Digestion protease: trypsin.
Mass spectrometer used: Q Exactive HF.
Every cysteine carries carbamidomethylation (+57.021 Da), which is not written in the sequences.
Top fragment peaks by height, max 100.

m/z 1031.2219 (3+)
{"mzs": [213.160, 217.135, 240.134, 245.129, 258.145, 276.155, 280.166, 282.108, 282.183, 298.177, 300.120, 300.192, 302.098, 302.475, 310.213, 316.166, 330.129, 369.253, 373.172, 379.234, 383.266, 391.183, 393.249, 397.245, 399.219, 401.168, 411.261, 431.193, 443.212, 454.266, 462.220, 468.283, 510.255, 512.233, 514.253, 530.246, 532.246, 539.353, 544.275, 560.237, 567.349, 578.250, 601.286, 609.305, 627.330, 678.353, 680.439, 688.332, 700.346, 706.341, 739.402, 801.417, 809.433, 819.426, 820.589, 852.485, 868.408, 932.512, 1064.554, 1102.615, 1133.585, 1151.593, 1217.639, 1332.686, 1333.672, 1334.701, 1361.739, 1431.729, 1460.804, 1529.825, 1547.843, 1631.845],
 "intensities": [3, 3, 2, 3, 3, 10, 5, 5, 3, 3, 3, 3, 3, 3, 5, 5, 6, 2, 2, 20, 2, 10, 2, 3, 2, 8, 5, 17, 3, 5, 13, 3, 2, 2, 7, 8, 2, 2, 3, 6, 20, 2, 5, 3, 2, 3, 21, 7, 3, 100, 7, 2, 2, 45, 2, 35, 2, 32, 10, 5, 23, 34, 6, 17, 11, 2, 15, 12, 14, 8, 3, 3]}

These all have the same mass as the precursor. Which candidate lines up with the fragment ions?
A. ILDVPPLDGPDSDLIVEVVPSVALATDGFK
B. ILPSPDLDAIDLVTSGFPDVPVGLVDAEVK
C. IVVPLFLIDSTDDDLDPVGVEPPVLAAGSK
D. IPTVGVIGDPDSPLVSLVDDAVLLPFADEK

Option D.

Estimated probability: 98%
Matched peaks:
706.341: y6
819.426: y7
852.485: b9
1151.593: b12
932.512: y8
1133.585: b12-H2O
680.439: b7
567.349: b6
1332.686: y12
431.193: int. PFAD
1361.739: b14
1460.804: b15
462.220: y4
1431.729: y13
391.183: y3
1064.554: b11
276.155: y2
401.168: int. VDDA
1529.825: b16-H2O
688.332: y6-H2O
330.129: int. VDD
560.237: int. PFADE
1217.639: y11
454.266: int. PTVGV
280.166: int. PTV-H2O
411.261: b4
282.108: int. PDS-H2O
310.213: int. PLV
1102.615: y10
316.166: int. PFA
217.135: int. PF-CO
245.129: int. PF
397.245: int. SPLV
300.192: int. LVS
258.145: y2-H2O
1631.845: y15
298.177: int. PTV
302.098: int. DDA
213.160: int. VI
1547.843: b16
300.120: int. PDS
443.212: int. LVDD
468.283: b5
282.183: int. LVS-H2O
373.172: y3-H2O
539.353: a6
383.266: a4
801.417: y7-H2O
510.255: int. PDSPL
369.253: int. VGVI
393.249: b4-H2O